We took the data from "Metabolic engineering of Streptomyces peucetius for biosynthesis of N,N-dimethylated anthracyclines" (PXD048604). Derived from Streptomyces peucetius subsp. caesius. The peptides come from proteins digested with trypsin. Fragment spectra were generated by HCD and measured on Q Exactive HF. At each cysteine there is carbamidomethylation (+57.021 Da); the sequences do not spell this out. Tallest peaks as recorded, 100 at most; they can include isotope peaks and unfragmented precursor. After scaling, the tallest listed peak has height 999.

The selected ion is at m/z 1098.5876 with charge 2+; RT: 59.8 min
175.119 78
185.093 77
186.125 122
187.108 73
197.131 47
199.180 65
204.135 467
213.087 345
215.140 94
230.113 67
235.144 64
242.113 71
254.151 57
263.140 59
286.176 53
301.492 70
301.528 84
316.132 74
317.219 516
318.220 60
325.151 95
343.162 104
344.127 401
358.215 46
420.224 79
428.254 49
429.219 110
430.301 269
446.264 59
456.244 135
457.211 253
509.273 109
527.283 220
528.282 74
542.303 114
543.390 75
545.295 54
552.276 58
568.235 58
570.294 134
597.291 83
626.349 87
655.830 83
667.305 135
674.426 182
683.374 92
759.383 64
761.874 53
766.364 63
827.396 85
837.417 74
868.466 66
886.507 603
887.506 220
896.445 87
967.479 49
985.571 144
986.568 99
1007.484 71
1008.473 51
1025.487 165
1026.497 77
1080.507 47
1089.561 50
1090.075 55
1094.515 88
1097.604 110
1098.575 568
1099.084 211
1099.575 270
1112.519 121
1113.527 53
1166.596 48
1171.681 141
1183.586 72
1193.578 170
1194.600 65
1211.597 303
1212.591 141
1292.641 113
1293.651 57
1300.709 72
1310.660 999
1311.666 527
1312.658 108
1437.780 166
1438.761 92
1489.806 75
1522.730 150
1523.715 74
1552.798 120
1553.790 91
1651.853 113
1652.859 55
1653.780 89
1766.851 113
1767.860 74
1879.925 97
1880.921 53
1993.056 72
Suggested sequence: TGTTLAVDHESVVPDMLLLGK (confident)
Molecular formula: C96H162N24O32S
Precursor mass error: +4.5 ppm
Bond coverage: 13 of 20
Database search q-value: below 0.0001
Measured neutral mass: 2195.161 Da
Order not fixed by the main ion series: T1-A6, P14-D15, G20-K21
Assignments: b13 at 1310.66, y8 at 886.51, precursor(2+) at 1098.58, b13 M+1 at 1311.67, y3 at 317.22, y2 at 204.14, internal PDM at 344.13, internal PD at 213.09, b12 at 1211.60, y4 at 430.30, internal PDML at 457.21, y8 M+1 at 887.51, b6-H2O at 527.28, precursor(2+) M+1 at 1099.08, y6 at 674.43, b12-H2O at 1193.58, y13 at 1437.78, b10 at 1025.49, b15 at 1522.73, y9 at 985.57, y11 at 1171.68, b12 M+1 at 1212.59, b5-H2O at 456.24, internal PDMLL at 570.29, y2-H2O at 186.13, b11 at 1112.52, y14 at 1552.80, b13-H2O at 1292.64, y15 at 1651.85, b17 at 1766.85, b4-H2O at 343.16, y9 M+1 at 986.57, b18 at 1879.93, internal TL at 215.14, internal PDMLLL at 683.37, y14 M+1 at 1553.79, b16 at 1653.78, b11-H2O at 1094.52, b9 at 896.45, b7-H2O at 626.35, b16(2+) at 827.40, b13(2+) at 655.83, b12-H2O(2+) at 597.29, b10 M+1 at 1026.50, internal PD-CO at 185.09, y5 at 543.39, b17 M+1 at 1767.86, b6-H2O M+1 at 528.28, y2-NH3 at 187.11, a12 at 1183.59, y12 at 1300.71, b19 at 1993.06, b10-H2O at 1007.48, b3-H2O at 242.11, b8 at 759.38, y3 M+1 at 318.22, b13-H2O M+1 at 1293.65, y15 M+1 at 1652.86, b6 at 545.30, b18 M+1 at 1880.92, internal TLA at 286.18, b11 M+1 at 1113.53, b15(2+) at 761.87, precursor-H2O(2+) at 1089.56, internal MLL at 358.22